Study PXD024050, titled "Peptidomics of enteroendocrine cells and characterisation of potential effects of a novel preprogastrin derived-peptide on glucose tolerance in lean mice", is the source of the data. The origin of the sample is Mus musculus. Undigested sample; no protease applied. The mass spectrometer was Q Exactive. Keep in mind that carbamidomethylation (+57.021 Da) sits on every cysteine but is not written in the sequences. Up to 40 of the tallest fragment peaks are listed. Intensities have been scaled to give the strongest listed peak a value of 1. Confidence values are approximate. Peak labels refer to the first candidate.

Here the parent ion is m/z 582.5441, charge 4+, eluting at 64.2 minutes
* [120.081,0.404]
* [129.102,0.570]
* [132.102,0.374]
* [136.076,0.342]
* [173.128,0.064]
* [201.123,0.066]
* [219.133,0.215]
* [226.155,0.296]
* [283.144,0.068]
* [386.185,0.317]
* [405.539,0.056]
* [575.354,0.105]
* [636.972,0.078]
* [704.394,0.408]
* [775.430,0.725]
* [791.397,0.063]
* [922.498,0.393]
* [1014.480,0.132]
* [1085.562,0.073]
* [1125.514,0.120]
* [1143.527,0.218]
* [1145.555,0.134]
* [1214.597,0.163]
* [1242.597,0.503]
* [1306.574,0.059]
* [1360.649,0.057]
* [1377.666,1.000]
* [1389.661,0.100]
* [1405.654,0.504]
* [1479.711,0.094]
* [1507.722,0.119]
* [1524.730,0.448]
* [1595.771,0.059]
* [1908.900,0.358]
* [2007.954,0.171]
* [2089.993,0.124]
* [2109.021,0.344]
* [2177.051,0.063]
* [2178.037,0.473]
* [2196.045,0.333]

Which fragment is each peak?
120.081 [immonium F], 132.102 [y1], 136.076 [immonium Y], 201.123 [y2-H2O], 219.133 [y2], 226.155 [b2], 386.185 [b3], 575.354 [y5], 636.972 [b15^3+], 704.394 [y6], 775.430 [y7], 922.498 [y8], 1014.480 [b8], 1085.562 [y9], 1125.514 [b9-H2O], 1143.527 [b9], 1214.597 [a10], 1242.597 [b10], 1377.666 [a11], 1405.654 [b11], 1908.900 [b15], 2007.954 [b16], 2109.021 [b17], 2178.037 [b18-H2O], 2196.045 [b18]

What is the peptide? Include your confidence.
1. PKCPKCDKEVYFAERVTSL (confidence 98%)

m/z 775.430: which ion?
For m/z 775.430, the assignment is y7: the last 7 residues (AERVTSL), charge 1+.